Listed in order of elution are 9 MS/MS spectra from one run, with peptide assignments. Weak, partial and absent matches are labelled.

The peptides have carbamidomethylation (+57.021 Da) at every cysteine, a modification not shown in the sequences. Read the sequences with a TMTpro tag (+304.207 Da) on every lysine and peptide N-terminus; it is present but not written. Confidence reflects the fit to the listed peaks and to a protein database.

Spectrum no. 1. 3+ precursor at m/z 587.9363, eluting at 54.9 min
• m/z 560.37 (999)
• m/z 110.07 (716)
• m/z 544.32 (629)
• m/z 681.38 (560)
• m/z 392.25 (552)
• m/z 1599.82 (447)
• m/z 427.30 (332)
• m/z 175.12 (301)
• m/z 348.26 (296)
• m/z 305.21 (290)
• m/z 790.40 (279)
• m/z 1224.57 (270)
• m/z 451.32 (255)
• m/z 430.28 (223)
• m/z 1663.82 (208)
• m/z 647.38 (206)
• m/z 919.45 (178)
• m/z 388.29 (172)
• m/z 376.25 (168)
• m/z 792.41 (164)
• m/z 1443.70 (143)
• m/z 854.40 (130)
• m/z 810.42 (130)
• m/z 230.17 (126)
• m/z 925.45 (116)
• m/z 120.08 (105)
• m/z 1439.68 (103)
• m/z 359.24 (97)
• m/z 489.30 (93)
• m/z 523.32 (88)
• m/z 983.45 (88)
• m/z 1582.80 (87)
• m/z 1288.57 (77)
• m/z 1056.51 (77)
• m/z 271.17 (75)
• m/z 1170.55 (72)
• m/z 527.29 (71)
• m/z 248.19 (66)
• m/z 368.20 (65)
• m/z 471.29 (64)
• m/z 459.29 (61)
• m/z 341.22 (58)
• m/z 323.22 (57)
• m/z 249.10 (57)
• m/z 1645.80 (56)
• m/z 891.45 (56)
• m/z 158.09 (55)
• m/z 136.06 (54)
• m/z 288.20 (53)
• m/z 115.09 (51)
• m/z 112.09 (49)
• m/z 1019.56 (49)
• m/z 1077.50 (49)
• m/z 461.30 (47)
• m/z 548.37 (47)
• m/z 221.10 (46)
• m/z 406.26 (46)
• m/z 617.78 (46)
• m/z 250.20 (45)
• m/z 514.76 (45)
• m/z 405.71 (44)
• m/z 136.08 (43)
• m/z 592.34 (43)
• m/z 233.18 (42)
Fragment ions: 175.12 -> y1, 288.20 -> y2, 359.24 -> y3, 430.28 -> y4, 544.32 -> y5, 681.38 -> y6, 810.42 -> y7, 405.71 -> y7^2, 925.45 -> y8, 376.25 -> b1, 523.32 -> b2, 158.09 -> y1-17, 271.17 -> y2-17, 527.29 -> y5-17, 792.41 -> y7-18, 1288.57 -> y11-98, 592.34 -> b3-98, 854.40 -> b5-98, 983.45 -> b6-98, 617.78 -> b8-98^2, 348.26 -> a1, 110.07 -> imm H, 112.09 -> imm R-17, 120.08 -> imm F, 305.21 -> tag ion
First choice: AFS[Phospho]M[Oxidation]DEHNAALR (very high)

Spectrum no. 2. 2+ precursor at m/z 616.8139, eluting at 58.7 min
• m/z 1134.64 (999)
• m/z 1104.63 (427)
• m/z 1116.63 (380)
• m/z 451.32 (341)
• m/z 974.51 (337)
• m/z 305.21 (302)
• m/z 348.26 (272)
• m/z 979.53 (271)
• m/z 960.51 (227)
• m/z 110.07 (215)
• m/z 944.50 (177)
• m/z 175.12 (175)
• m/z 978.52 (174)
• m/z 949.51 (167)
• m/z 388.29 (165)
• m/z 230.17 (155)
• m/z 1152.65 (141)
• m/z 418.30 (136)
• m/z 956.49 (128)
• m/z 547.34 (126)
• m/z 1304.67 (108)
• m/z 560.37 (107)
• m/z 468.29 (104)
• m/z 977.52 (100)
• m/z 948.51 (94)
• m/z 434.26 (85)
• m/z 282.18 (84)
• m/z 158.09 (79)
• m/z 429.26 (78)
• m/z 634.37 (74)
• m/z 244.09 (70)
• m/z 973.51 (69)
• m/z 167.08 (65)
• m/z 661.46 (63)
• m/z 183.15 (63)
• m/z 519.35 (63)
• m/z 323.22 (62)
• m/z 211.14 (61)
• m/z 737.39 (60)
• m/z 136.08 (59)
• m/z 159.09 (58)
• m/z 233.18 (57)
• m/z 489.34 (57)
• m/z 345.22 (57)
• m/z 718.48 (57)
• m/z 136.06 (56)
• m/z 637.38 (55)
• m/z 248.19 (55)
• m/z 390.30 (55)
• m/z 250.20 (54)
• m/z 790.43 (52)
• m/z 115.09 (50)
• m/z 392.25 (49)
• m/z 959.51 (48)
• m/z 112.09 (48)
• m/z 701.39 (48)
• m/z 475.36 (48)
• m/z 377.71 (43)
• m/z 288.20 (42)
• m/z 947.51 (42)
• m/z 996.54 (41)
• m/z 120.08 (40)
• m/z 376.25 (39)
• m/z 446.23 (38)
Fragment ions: 175.12 -> y1, 345.22 -> y3, 434.26 -> b1, 547.34 -> b2, 634.37 -> b3, 158.09 -> y1-17, 701.39 -> y7-98, 790.43 -> b5-98, 519.35 -> a2, 112.09 -> imm R-17, 305.21 -> tag ion
First choice: EISSS[Phospho]LGR (low); or EISS[Phospho]SLGR (very low)

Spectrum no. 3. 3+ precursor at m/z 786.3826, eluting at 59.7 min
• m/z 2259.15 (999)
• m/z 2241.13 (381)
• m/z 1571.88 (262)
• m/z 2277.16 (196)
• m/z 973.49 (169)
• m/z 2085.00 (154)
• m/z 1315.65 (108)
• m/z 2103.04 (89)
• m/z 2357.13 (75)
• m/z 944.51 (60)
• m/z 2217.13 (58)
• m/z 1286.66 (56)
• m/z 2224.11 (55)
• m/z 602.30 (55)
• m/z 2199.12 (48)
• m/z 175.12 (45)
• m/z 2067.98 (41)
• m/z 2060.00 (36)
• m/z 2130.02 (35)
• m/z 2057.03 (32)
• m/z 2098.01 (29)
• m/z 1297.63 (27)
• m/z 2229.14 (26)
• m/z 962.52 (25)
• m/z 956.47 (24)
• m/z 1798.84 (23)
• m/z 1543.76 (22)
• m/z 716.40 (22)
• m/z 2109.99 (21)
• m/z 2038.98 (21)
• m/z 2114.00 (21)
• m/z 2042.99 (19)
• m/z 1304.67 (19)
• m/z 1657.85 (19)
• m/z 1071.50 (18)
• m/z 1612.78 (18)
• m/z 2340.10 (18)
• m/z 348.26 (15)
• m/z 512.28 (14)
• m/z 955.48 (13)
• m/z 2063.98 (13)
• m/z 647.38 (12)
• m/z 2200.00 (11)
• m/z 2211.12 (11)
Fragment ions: 175.12 -> y1, 602.30 -> y5, 973.49 -> y8, 1315.65 -> y11, 1543.76 -> y13, 647.38 -> b3, 955.48 -> y8-18, 956.47 -> y8-17, 1071.50 -> y9-17, 1297.63 -> y11-18, 1612.78 -> y14-98, 1798.84 -> y16-98, 716.40 -> b4-98, 944.51 -> b6-98, 1286.66 -> b9-98, 1657.85 -> b12-98, 2357.13 -> precursor
First choice: RGES[Phospho]LDNLDSQRPGSWR (high)

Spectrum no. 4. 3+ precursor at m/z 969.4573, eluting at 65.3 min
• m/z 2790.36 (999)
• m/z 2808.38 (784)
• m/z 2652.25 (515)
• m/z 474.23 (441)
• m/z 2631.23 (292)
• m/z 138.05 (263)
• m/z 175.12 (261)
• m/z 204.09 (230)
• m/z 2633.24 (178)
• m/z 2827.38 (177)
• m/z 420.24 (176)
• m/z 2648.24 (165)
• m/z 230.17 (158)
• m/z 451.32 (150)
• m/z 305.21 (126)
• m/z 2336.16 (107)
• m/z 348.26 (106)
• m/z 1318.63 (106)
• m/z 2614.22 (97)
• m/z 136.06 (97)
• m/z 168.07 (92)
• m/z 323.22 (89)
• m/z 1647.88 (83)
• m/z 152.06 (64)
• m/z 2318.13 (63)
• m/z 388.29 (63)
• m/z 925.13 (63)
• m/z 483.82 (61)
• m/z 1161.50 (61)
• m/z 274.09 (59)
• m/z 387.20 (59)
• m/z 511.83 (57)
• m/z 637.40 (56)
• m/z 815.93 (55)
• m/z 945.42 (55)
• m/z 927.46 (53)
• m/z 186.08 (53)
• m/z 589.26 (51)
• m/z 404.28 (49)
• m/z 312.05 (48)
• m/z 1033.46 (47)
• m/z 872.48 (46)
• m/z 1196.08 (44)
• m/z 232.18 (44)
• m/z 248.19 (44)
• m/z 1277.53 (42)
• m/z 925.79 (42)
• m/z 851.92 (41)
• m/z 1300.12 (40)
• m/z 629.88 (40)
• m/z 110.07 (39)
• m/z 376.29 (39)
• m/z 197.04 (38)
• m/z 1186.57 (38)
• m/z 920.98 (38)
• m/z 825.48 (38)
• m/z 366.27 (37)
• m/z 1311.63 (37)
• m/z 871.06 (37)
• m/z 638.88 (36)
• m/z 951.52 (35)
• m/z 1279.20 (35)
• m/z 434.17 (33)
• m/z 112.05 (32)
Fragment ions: 175.12 -> y1, 387.20 -> y3, 474.23 -> y4, 589.26 -> y5, 945.42 -> y9, 1161.50 -> y11, 420.24 -> b1, 511.83 -> b4^2, 1647.88 -> b10-98, 1300.12 -> b19-18^2, 305.21 -> tag ion
First choice: DLKGPSS[Phospho]QEDESGGIEDSPDR (low); or DLKGPS[Phospho]SQEDESGGIEDSPDR (low)

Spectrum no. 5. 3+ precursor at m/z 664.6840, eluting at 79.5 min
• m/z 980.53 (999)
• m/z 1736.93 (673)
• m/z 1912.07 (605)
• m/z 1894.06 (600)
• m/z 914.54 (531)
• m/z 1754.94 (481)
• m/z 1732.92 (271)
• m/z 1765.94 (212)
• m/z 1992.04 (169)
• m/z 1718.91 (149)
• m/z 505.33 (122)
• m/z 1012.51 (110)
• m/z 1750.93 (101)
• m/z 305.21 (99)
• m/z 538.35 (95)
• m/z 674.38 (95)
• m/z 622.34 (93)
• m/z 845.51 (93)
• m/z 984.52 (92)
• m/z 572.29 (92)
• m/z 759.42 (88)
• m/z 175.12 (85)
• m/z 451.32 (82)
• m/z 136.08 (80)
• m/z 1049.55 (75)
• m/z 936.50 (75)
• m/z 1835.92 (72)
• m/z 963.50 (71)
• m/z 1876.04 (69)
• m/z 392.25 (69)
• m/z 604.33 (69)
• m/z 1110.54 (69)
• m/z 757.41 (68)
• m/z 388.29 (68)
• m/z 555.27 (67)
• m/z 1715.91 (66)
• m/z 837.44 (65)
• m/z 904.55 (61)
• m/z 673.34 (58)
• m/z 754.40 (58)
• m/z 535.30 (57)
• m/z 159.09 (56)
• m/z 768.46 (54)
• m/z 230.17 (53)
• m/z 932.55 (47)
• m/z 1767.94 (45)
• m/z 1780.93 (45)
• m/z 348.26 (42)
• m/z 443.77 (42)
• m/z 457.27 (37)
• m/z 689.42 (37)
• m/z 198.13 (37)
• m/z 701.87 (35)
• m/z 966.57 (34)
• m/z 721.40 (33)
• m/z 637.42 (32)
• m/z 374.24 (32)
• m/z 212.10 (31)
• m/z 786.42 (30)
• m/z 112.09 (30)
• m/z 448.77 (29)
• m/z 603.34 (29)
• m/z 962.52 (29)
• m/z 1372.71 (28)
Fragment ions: 175.12 -> y1, 572.29 -> y4, 673.34 -> y5, 786.42 -> y6, 980.53 -> y8, 392.25 -> b1, 505.33 -> b2, 689.42 -> b4, 845.51 -> b5, 1012.51 -> b6, 555.27 -> y4-17, 962.52 -> y8-18, 963.50 -> y8-17, 1049.55 -> y9-98, 914.54 -> b6-98, 701.87 -> b10-18^2, 984.52 -> a6, 1992.04 -> precursor, 112.09 -> imm R-17, 159.09 -> imm W, 305.21 -> tag ion
First choice: SLPSRS[Phospho]PPITPNWR (very high)

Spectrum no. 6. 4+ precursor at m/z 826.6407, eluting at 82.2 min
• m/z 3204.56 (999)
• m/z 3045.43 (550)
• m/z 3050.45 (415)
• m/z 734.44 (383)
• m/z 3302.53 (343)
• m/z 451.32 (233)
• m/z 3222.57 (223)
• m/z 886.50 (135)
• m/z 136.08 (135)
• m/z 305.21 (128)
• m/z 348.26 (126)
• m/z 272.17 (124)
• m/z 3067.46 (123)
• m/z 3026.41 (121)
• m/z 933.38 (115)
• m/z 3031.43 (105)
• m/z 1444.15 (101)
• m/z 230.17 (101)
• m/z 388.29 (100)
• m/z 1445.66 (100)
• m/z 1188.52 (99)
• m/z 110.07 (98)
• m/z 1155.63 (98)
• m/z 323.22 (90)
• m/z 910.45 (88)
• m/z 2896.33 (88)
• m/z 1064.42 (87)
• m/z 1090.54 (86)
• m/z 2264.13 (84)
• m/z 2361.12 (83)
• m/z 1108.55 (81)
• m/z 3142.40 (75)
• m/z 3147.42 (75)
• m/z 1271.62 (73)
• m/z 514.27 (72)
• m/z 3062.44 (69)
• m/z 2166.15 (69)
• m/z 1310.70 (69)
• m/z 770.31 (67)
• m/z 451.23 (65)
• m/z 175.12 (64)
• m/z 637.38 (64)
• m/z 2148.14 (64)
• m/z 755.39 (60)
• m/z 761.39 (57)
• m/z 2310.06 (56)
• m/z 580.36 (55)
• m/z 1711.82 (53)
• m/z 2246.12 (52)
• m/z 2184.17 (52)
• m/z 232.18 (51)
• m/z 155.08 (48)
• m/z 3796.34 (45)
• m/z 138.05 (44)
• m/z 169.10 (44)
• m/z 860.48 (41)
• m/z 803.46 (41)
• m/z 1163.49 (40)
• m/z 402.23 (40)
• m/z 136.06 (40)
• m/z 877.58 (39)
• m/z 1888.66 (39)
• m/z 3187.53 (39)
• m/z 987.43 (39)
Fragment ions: 451.32 -> y1, 1310.70 -> y9, 136.08 -> imm Y, 305.21 -> tag ion
First choice: EEATY[Phospho]GVWAERDSDEERPSFGGK (low); or EEAT[Phospho]YGVWAERDSDEERPSFGGK (very low); or EEATYGVWAERDS[Phospho]DEERPSFGGK (very low)

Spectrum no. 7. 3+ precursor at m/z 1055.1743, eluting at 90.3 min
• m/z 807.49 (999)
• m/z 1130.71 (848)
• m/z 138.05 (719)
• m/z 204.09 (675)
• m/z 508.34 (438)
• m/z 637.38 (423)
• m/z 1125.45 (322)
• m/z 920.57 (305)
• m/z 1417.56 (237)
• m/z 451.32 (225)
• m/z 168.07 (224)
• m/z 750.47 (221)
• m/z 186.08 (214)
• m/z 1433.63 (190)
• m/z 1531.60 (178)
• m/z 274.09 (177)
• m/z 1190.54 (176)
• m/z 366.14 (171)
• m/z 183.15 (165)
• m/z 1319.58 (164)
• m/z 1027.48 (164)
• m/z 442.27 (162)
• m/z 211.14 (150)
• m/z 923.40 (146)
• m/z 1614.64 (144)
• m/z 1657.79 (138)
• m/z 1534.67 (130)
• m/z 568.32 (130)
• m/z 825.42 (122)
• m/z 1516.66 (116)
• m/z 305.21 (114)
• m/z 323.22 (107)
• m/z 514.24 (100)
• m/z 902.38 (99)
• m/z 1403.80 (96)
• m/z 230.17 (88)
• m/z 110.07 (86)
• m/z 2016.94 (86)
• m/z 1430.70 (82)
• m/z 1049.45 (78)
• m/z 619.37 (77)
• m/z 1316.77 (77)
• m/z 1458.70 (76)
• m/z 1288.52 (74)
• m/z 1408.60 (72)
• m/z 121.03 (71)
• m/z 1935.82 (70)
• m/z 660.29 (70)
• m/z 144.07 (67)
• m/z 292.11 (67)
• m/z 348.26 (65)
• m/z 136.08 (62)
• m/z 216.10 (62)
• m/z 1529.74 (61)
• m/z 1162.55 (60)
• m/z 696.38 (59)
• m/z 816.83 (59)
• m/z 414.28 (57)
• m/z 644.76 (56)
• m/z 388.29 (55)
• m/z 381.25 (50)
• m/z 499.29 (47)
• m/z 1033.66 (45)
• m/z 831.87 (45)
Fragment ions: 451.32 -> y1, 508.34 -> y2, 637.38 -> y3, 750.47 -> y4, 807.49 -> y5, 920.57 -> y6, 1033.66 -> y7, 1130.71 -> y8, 1316.77 -> y10, 1403.80 -> y11, 442.27 -> b1, 499.29 -> b2, 923.40 -> b6, 1125.45 -> b8, 1288.52 -> b9, 644.76 -> b9^2, 1417.56 -> b10, 1531.60 -> b11, 816.83 -> b12^2, 619.37 -> y3-18, 568.32 -> b3-98, 696.38 -> b5-98, 825.42 -> b6-98, 1027.48 -> b8-98, 514.24 -> b8-98^2, 1190.54 -> b9-98, 1319.58 -> b10-98, 660.29 -> b10-98^2, 1433.63 -> b11-98, 1534.67 -> b12-98, 1614.64 -> b12-18, 831.87 -> b13-98^2, 1935.82 -> b16-98, 414.28 -> a1, 183.15 -> internal PL-28, 211.14 -> internal PL, 216.10 -> internal NT, 381.25 -> internal PLLG, 110.07 -> imm H, 136.08 -> imm Y, 305.21 -> tag ion
First choice: HGS[Phospho]GAESDYENTQSGEPLLGLEGK (very high)

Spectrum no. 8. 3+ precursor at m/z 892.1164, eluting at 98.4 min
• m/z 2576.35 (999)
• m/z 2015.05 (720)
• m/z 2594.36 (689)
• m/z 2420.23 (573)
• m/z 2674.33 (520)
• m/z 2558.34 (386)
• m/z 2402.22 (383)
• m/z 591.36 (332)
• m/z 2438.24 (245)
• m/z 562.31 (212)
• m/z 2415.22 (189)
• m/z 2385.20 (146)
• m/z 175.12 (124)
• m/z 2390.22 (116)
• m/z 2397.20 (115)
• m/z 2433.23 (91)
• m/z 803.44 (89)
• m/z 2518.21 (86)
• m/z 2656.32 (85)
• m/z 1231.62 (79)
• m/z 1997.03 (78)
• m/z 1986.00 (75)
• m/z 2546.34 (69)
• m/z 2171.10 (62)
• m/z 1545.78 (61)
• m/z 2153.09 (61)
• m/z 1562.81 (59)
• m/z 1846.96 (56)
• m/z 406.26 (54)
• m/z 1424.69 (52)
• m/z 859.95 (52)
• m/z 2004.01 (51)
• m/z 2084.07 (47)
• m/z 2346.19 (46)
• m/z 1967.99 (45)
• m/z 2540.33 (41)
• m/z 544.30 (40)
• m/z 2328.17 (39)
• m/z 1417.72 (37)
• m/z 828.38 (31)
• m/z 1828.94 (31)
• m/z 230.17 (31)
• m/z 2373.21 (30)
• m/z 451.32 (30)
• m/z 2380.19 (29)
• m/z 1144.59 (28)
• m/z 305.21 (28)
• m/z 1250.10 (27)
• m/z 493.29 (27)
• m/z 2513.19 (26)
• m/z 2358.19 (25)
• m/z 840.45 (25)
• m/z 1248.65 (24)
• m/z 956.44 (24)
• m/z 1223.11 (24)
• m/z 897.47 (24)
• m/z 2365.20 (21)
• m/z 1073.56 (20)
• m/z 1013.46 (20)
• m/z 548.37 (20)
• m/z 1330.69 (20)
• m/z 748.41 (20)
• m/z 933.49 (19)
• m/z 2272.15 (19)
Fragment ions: 175.12 -> y1, 591.36 -> y5, 803.44 -> y7, 1248.65 -> y11, 1562.81 -> y15, 859.95 -> y17^2, 1846.96 -> y18, 2015.05 -> y20, 406.26 -> b1, 493.29 -> b2, 828.38 -> b5, 956.44 -> b6, 1013.46 -> b7, 1073.56 -> y9-17, 1144.59 -> y10-17, 1231.62 -> y11-17, 1330.69 -> y12-17, 1417.72 -> y13-17, 1545.78 -> y15-17, 1828.94 -> y18-18, 1997.03 -> y20-18, 2084.07 -> y21-98, 2171.10 -> y22-98, 562.31 -> b3-98, 1986.00 -> b18-98, 2674.33 -> precursor, 305.21 -> tag ion
First choice: TSS[Phospho]PAQGVGASVSAMRPDLGFVR (very high)

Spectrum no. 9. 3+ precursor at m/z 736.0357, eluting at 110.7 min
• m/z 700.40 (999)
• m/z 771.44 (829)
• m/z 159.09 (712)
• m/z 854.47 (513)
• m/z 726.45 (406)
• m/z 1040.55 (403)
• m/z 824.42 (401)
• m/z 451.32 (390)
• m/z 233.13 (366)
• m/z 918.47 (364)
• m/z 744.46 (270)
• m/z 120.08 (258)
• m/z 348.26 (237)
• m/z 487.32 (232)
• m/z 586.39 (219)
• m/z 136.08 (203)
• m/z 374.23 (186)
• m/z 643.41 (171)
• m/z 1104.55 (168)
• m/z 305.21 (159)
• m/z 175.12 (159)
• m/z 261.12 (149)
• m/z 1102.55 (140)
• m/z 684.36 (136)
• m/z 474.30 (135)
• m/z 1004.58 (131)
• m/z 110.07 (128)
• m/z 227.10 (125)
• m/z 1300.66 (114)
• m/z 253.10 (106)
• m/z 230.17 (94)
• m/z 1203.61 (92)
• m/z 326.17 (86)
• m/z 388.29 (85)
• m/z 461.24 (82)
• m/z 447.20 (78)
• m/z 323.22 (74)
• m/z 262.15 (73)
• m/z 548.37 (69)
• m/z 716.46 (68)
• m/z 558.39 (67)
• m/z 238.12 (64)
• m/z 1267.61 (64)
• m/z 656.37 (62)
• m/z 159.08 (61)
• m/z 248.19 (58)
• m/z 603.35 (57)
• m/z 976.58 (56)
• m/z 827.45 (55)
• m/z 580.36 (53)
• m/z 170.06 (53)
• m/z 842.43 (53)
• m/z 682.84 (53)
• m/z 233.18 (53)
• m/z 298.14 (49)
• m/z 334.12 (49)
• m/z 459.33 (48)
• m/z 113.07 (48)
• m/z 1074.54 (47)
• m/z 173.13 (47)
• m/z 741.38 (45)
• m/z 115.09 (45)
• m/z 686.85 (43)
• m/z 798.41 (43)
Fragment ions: 175.12 -> y1, 262.15 -> y2, 474.30 -> y4, 603.35 -> y5, 700.40 -> y6, 771.44 -> y7, 918.47 -> y8, 1104.55 -> y9, 1267.61 -> y10, 682.84 -> y11^2, 684.36 -> b3, 741.38 -> b4, 842.43 -> b5, 1102.55 -> b7, 854.47 -> y8-64, 1040.55 -> y9-64, 1203.61 -> y10-64, 1300.66 -> y11-64, 487.32 -> b2-98, 586.39 -> b3-98, 643.41 -> b4-98, 744.46 -> b5-98, 824.42 -> b5-18, 1004.58 -> b7-98, 656.37 -> a3, 159.08 -> internal GT, 227.10 -> internal PE, 233.13 -> internal PY-28, 261.12 -> internal PY, 298.14 -> internal APE, 326.17 -> internal PEV, 334.12 -> internal WM[Oxidation], 447.20 -> internal PYW, 136.08 -> imm Y, 159.09 -> imm W, 305.21 -> tag ion
First choice: S[Phospho]LVGTPYWM[Oxidation]APEVISR (very high)

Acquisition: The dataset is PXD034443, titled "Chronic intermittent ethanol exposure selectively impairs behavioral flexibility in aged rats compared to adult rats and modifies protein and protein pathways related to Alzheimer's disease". The sample under study is from Rattus norvegicus. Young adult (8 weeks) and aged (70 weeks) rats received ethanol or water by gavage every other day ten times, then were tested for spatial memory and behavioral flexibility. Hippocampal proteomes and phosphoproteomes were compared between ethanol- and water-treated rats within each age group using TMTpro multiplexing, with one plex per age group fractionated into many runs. Conditions of this sample: material: hippocampus; time: aged (70 weeks old at start); extract: phosphopeptide enrichment; tmt mix: ethanol gavage and water gavage rats; fraction: 5. Proteolytic enzyme: trypsin. The data come from Q Exactive HF.